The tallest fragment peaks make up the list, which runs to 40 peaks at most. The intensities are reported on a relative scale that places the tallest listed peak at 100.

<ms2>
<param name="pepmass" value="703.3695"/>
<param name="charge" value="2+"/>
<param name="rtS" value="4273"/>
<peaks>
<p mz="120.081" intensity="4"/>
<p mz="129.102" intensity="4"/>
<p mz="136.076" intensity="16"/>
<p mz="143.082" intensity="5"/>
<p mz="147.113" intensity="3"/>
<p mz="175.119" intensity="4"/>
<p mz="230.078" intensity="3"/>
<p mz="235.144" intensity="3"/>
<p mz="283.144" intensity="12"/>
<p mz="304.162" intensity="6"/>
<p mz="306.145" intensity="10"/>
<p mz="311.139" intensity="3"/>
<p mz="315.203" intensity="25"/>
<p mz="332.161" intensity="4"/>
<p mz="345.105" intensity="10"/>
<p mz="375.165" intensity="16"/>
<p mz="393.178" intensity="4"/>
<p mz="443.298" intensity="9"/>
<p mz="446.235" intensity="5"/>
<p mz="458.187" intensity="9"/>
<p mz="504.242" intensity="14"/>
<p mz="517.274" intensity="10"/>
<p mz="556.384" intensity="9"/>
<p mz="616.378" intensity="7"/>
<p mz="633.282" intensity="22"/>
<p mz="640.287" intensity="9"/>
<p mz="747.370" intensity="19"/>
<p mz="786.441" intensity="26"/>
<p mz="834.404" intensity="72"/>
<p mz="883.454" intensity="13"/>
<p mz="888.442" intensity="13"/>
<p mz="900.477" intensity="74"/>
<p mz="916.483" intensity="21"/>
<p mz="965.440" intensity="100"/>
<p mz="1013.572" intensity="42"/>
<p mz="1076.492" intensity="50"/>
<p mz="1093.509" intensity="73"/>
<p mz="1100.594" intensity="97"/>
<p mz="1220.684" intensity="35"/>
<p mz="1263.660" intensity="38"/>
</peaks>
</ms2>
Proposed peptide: [Carbamyl]-VYSLNDDLKPAK
Conf.: 0.80
What each peak is:
129.102 → y1-18
136.076 → imm Y
143.082 → b1
147.113 → y1
230.078 → internal ND
306.145 → b2
315.203 → y3
345.105 → internal NDD
375.165 → b3-18
393.178 → b3
443.298 → y4
458.187 → internal LNDD
556.384 → y5
786.441 → y7
883.454 → y8-17
900.477 → y8
1013.572 → y9
1100.594 → y10
1263.660 → y11

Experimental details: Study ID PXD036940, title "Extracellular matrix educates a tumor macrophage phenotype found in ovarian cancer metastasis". Biological source: Homo sapiens. Recorded for this sample: clinical group: ovarian cancer metastasis; extract: ECM enrichment, urea solubilization, trypsin digest. Protease for the digest: trypsin. Acquisition instrument: Q Exactive.